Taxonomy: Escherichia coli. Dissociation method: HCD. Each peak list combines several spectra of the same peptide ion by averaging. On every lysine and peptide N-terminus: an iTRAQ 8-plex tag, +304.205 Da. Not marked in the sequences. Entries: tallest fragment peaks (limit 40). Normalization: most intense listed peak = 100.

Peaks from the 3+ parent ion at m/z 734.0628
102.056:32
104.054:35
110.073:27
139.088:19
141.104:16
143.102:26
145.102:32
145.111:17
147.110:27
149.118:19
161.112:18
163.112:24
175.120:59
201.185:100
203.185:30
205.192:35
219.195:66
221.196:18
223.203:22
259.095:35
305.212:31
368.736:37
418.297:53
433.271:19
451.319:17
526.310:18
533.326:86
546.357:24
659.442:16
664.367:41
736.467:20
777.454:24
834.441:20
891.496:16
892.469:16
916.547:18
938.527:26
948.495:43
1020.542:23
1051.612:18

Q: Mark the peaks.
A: 175.120 = y1, 736.467 = y3, 368.736 = y3++, 938.527 = y5, 1051.612 = y6, 526.310 = y6++, 834.441 = y11++, 418.297 = b1, 533.326 = b2, 664.367 = b3, 777.454 = b4, 891.496 = b5, 1020.542 = b6, 102.056 = imm(E), 104.054 = imm(M), 305.212 = tag ion

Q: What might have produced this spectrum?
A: LDMLNEELSDKER [0.99]

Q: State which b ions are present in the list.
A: b1, b2, b3, b4, b5 and b6.